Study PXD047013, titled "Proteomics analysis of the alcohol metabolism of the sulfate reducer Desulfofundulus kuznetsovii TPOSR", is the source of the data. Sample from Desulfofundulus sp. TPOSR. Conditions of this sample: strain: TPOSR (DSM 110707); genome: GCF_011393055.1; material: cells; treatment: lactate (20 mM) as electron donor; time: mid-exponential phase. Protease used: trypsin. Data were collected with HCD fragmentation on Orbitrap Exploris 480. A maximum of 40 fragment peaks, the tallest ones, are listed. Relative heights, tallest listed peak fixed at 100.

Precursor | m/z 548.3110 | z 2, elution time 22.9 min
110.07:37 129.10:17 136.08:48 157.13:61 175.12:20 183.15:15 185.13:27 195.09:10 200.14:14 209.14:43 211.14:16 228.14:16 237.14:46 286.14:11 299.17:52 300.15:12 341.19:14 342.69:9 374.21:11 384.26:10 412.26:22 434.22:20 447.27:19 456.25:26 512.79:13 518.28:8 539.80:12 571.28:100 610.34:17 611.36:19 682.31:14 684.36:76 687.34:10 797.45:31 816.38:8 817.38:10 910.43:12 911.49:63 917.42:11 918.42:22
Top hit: ALNLIHQMR, near certain
Calculated monoisotopic mass: 1094.6019 Da
Precursor error: +5.1 ppm
Matched intensity: 61%
Bonds covered: 7 of 8
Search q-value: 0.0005
Observed mass: 1094.607 Da
Termini: one end was not made by the enzyme
Order not shown by the fragments: Q7-M8
Fragment annotation:
110.07,H immonium
157.13,a_2
175.12,y_1
185.13,b_2
200.14,int. LN-CO
228.14,int. LN
286.14,y_4++
299.17,b_3
342.69,y_5++
384.26,a_4
412.26,b_4
434.22,y_3
456.25,y_7++
512.79,y_8++
571.28,y_4
684.36,y_5
797.45,y_6
911.49,y_7